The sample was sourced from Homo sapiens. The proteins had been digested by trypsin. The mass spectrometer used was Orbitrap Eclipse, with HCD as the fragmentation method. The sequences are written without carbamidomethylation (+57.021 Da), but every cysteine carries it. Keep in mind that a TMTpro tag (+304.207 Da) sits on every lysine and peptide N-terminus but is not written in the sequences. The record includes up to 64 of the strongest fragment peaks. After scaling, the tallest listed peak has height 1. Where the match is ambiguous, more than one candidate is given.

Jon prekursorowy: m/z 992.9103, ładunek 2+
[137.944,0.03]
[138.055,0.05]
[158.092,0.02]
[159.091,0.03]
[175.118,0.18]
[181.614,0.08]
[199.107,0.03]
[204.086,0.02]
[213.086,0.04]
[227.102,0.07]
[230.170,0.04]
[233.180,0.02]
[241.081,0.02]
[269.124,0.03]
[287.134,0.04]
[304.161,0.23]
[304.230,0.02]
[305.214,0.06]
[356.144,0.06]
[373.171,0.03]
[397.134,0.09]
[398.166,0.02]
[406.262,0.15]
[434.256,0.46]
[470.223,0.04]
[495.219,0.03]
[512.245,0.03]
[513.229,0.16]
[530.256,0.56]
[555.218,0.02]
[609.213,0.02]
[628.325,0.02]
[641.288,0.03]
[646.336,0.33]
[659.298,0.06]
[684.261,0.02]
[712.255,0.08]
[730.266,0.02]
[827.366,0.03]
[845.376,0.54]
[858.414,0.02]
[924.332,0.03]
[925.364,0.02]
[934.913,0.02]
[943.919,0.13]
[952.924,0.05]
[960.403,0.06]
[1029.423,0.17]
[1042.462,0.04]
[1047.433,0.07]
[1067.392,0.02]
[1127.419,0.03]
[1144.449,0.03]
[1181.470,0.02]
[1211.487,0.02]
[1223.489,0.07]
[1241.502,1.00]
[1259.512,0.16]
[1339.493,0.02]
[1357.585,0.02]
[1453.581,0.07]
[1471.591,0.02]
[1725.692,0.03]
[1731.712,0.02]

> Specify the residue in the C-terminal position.
R, arginine.

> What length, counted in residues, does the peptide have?
13 residues.

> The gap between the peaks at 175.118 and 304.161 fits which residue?
Delta = 129.043; match: glutamate (E) (residue mass 129.043).

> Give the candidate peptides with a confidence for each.
EPDPDS[+79.9663]DWEPEER, probability 99%

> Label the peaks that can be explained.
158.092	y1-NH3
159.091	imm(W)
175.118	y1
199.107	internal EP-CO
213.086	internal PD
227.102	internal EP
287.134	y2-NH3
304.161	y2
305.214	whole tag
356.144	internal EPE
406.262	a1
434.256	b1
512.245	y4-H2O
513.229	y4-NH3
530.256	y4
628.325	b3-H2O
641.288	y5-H2O
646.336	b3
659.298	y5
827.366	y6-H2O
845.376	y6
858.414	b5
943.919	prec-H3PO4^2
960.403	y7
1029.423	y8-H3PO4
1042.462	b7-H3PO4
1144.449	y9-H3PO4
1241.502	y10-H3PO4
1357.585	b9-H3PO4
1453.581	y12-H3PO4

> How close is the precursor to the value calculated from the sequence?
Calculation gives m/z 992.9103, hence an error of 0.0 ppm.

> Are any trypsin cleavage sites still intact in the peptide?
None were missed.

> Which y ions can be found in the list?
y1, y2, y4, y5, y6 and y7.

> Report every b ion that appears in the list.
b1, b3 and b5.